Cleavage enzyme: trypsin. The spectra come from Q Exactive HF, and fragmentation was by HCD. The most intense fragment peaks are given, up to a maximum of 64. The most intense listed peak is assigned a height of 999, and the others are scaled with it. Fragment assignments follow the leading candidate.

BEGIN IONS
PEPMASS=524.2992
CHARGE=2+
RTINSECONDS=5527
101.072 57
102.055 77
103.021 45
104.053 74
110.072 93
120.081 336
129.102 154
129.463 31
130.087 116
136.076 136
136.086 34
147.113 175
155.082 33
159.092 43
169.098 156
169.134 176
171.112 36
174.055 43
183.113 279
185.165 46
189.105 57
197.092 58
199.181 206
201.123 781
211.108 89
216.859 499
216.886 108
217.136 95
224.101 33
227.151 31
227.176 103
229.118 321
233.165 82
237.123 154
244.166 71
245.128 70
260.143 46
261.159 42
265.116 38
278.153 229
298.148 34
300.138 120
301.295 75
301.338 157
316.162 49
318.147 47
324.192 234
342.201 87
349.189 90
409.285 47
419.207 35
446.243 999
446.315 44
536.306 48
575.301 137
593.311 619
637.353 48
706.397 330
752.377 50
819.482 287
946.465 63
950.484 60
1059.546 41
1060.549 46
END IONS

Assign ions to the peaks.
mz,ion
446.243,y4
201.123,a2
593.311,y5
120.081,immonium F
706.397,y6
229.118,b2
819.482,y7
324.192,b3-H2O
278.153,y2
199.181,internal-LL-CO
147.113,y1
169.098,internal-PA
129.102,y1-H2O
300.138,internal-PAM
130.087,y1-NH3
227.176,internal-LL
349.189,y3
211.108,b2-H2O
342.201,b3
233.165,internal-LF-CO
102.055,a1
104.053,immonium M
245.128,internal-FP
260.143,y2-H2O
261.159,internal-LF

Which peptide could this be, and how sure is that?
EVLLFPAMK - confident, 99%

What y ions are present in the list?
y1, y2, y3, y4, y5, y6 and y7.

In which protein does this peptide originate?
Lysine--tRNA ligase (Kars1, Q99MN1), residues 564 to 572.

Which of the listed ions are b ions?
b2 and b3.